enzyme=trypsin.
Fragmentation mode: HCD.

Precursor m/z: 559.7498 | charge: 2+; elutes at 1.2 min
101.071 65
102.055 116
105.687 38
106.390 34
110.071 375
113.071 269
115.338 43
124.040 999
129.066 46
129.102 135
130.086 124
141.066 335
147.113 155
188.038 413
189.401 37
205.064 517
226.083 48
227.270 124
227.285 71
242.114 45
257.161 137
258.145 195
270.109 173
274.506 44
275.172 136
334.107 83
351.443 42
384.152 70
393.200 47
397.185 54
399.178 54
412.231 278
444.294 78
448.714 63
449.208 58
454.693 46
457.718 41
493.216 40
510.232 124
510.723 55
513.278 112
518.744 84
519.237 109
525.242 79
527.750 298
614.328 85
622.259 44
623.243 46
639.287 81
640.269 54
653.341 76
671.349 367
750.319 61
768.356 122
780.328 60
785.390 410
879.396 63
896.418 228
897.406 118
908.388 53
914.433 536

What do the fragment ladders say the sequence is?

The precursor, m/z 559.7498 with charge state 2+, has neutral mass 1117.485 Da.

From a start of water plus a proton (19.018), the y ions read from the C-terminal end:
y1 147.113: +128.095 = K
y2 275.172: +128.059 = Q
y3 412.231: +137.059 = H
y4 513.278: +101.047 = T
y5 614.328: +101.050 = T
y6 671.349: +57.021 = G
y7 785.390: +114.041 = N
y8 914.433: +129.043 = E
Gap from the last y ion to MH+: 204.06 = possibly C + T, or G + M(+15.99) (order not shown)

b ions read from the N-terminal end; the starting point is a proton (1.007):
b2 205.064: +204.057 = possibly C + T, or G + M(+15.99) (order not shown)
b3 334.107: +129.043 = E

Partial sequence: <gap 204.057>ENGTTHQK.

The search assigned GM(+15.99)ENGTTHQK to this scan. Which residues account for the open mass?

204.057 Da is GM(+15.99), whose residues add up to 204.057.
Total: 1117.482 Da calculated, 1117.485 Da from the precursor.

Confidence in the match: near certain
Assigned peaks: imm. Q = 101.07 | imm. E = 102.06 | imm. H = 110.07 | y1-H2O = 129.10 | y1-NH3 = 130.09 | b2-CH4SO = 141.07 | y1 = 147.11 | b2 = 205.06 | y2-H2O = 257.16 | y2-NH3 = 258.15 | b3-CH4SO = 270.11 | y2 = 275.17 | b3 = 334.11 | b4-CH4SO = 384.15 | y7++ = 393.20 | int. GTTH = 397.19 | y3 = 412.23 | y8-H2O++ = 448.71 | y8-NH3++ = 449.21 | y8++ = 457.72 | y4 = 513.28 | precursor-CH4SO++ = 527.75 | y5 = 614.33 | y6-H2O = 653.34 | y6 = 671.35 | b8-CH4SO = 780.33 | y7 = 785.39 | y8-H2O = 896.42 | y8-NH3 = 897.41 | b9-CH4SO = 908.39 | y8 = 914.43